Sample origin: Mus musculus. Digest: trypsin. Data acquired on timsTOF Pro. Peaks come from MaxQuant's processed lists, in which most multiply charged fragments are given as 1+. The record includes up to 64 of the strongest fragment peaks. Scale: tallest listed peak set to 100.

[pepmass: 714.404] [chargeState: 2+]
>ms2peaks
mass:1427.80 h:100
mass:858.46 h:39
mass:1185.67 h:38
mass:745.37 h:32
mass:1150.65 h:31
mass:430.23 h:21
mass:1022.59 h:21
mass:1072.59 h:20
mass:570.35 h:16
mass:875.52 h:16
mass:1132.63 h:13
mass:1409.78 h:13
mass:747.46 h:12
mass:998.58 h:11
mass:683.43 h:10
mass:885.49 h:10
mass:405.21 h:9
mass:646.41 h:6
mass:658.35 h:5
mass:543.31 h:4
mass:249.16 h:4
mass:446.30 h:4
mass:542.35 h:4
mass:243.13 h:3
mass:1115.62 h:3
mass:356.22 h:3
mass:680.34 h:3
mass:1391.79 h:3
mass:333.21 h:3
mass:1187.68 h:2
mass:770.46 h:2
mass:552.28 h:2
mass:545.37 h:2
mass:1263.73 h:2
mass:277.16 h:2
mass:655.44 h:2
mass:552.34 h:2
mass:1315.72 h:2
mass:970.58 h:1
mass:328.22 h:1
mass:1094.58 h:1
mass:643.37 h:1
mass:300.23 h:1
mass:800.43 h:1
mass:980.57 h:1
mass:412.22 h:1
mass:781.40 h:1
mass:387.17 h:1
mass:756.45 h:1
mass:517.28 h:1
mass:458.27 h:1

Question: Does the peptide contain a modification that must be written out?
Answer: Yes. Modification list: hydroxyisobutyrylation on K4.

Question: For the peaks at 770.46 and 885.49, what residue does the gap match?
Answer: Gap of 115.03 observed, consistent with residue mass 115.03 for aspartate (D).

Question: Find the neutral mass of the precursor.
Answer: 1426.793 Da [(m/z − 1.00728) × 2].

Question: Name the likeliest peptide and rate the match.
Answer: IEIK(hib)LSDIPEGK 90%

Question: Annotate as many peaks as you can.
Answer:
243.13 b2+
328.22 a3+
356.22 b3+
412.22 y4-H2O+
430.23 y4+
542.35 a4+
543.31 y5+
552.34 b4-H2O+
570.35 b4+
655.44 a5+
683.43 b5+
745.37 y7+
770.46 b6+
858.46 y8+
885.49 b7+
970.58 a8+
980.57 b8-H2O+
998.58 b8+
1072.59 y9+
1185.67 y10+
1427.80 precursor+

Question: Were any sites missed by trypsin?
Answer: It has none.

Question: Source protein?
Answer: Cytochrome b-c1 complex subunit Rieske, mitochondrial (Uqcrfs1, Q9CR68), residues 152 to 163.

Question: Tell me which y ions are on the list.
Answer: y4, y5, y7, y8, y9 and y10.

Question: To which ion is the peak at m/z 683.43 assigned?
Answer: The ion b5+ gives the peak at m/z 683.43; it corresponds to the first 5 residues (IEIKL), charge 1+.